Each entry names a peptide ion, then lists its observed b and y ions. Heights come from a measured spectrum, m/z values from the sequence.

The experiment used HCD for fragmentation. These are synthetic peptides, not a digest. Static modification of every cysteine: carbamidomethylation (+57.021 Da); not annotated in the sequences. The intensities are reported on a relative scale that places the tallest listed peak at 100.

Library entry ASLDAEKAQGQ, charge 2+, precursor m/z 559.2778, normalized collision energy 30
147.076   69 <y1>
159.076   30 <b2>
204.098   35 <y2>
332.156   6 <y3>
387.187   18 <b4>
403.194   8 <y4>
457.733   5 <b9 2+>
458.225   7 <b5>
480.243   15 <y9 2+>
531.289   24 <y5>
660.331   38 <y6>
715.362   5 <b7>
731.368   66 <y7>
786.399   9 <b8>
846.395   100 <y8>
914.458   20 <b9>
959.479   18 <y9>
971.479   9 <b10>
1046.511   3 <y10>

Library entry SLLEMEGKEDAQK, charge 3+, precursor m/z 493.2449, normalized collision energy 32
147.113   45 <y1>
201.123   71 <b2>
275.171   8 <y2>
314.207   3 <b3>
346.208   25 <y3>
388.201   12 <y7 2+>
452.722   9 <y8 2+>
461.235   16 <y4>
518.242   71 <y9 2+>
582.764   55 <y10 2+>
590.278   20 <y5>
639.306   100 <y11 2+>
695.848   4 <y12 2+>
703.333   3 <b6>
718.373   7 <y6>
775.394   50 <y7>
904.437   34 <y8>
1035.478   40 <y9>
1164.520   9 <y10>

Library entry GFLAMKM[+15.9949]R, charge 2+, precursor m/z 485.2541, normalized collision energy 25
175.119   9 <y1>
205.097   42 <b2>
291.149   2 <y4 2+>
318.181   47 <b3>
322.154   11 <y2>
326.667   29 <y5 2+>
383.209   91 <y6 2+>
389.218   17 <b4>
450.249   24 <y3>
456.743   15 <y7 2+>
520.259   2 <b5>
581.290   51 <y4>
648.354   2 <b6>
652.327   100 <y5>
765.411   41 <y6>

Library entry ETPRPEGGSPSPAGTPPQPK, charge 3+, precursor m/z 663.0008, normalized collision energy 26
231.098   4 <b2>
235.142   1 <y4 2+>
244.166   5 <y2>
283.668   2 <y5 2+>
446.748   100 <y9 2+>
456.215   2 <b9 2+>
469.277   1 <y4>
484.251   1 <b4>
504.741   2 <b10 2+>
538.790   19 <y11 2+>
548.257   8 <b11 2+>
566.330   39 <y5>
582.306   1 <y12 2+>
596.783   5 <b12 2+>
632.302   8 <b13 2+>
660.813   2 <b14 2+>
667.377   7 <y6>
711.336   9 <b15 2+>
724.399   29 <y7>
795.436   15 <y8>
824.390   2 <b8>
878.952   14 <y18 2+>
892.489   42 <y9>
911.422   32 <b9>
979.521   5 <y10>
1076.573   2 <y11>
1095.506   41 <b11>

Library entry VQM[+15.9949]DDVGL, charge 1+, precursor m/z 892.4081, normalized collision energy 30
228.134   76 <b2>
375.170   36 <b3>
490.197   23 <b4>
605.224   100 <b5>
665.281   8 <y6>
704.292   25 <b6>
761.313   8 <b7>
793.340   5 <y7>

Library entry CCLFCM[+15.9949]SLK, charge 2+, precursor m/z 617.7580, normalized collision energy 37
147.113   60 <y1>
260.197   23 <y2>
321.069   100 <b2>
347.229   36 <y3>
434.153   43 <b3>
494.264   21 <y4>
581.221   8 <b4>
654.295   48 <y5>
801.363   57 <y6>
914.447   33 <y7>
1074.478   4 <y8>

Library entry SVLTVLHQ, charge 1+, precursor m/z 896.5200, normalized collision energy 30
187.108   11 <b2>
284.135   100 <y2>
300.192   16 <b3>
397.219   61 <y3>
401.239   43 <b4>
496.288   15 <y4>
500.308   24 <b5>
597.336   16 <y5>
613.392   24 <b6>
750.451   52 <b7>

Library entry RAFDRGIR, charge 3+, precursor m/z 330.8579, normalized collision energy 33
175.119   100 <y1>
228.146   27 <b2>
251.166   41 <y4 2+>
288.203   13 <y2>
308.680   6 <y5 2+>
323.675   12 <b5 2+>
345.224   49 <y3>
352.185   13 <b6 2+>
375.214   24 <b3>
382.214   16 <y6 2+>
408.727   4 <b7 2+>
417.733   47 <y7 2+>
490.241   43 <b4>

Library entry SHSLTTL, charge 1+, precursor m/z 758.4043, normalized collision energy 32
132.102   2 <y1>
225.098   100 <b2>
233.150   6 <y2>
312.130   65 <b3>
425.214   17 <b4>
526.262   15 <b5>
627.310   8 <b6>
671.372   4 <y6>

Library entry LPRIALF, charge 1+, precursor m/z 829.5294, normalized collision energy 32
166.086   25 <y1>
367.245   100 <b3>
551.366   44 <b5>
619.393   100 <y5>
664.450   78 <b6>
716.445   39 <y6>